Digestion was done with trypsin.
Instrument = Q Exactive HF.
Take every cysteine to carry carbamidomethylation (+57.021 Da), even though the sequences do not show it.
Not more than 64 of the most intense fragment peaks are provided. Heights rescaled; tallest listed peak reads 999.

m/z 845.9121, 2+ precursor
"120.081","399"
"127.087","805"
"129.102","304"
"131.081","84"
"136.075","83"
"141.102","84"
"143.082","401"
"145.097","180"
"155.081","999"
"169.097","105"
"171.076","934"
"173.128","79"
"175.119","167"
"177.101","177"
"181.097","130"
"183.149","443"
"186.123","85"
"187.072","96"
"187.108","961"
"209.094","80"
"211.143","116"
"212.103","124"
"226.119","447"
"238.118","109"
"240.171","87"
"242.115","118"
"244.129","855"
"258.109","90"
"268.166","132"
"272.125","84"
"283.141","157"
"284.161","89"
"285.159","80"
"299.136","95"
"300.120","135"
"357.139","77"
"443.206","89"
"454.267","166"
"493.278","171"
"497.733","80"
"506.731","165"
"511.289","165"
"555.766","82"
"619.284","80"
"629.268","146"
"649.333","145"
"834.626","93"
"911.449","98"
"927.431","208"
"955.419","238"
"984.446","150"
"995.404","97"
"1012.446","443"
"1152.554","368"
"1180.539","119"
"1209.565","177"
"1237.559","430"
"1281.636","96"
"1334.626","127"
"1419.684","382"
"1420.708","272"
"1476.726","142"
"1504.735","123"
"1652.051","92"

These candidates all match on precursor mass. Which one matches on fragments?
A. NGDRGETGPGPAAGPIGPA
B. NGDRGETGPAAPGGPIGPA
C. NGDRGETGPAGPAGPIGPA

(C)
Per candidate, the matched b and y ions number 11 for A, 12 for B and 14 for C.

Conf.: 0.99
Fragment matches:
- y2-H2O+, 169.097
- y2+, 187.108
- y3-H2O+, 226.119
- y3+, 244.129
- int. GPI, 268.166
- int. GPAG, 283.141
- b4+, 443.206
- y5+, 454.267
- int. PAGPIG, 493.278
- b11++, 506.731
- y6+, 511.289
- b14++, 619.284
- b6+, 629.268
- a10+, 927.431
- b10+, 955.419
- a11+, 984.446
- b11-NH3+, 995.404
- b11+, 1012.446
- b13+, 1180.539
- a14+, 1209.565
- b14+, 1237.559
- b15+, 1334.626
- a17+, 1476.726
- b17+, 1504.735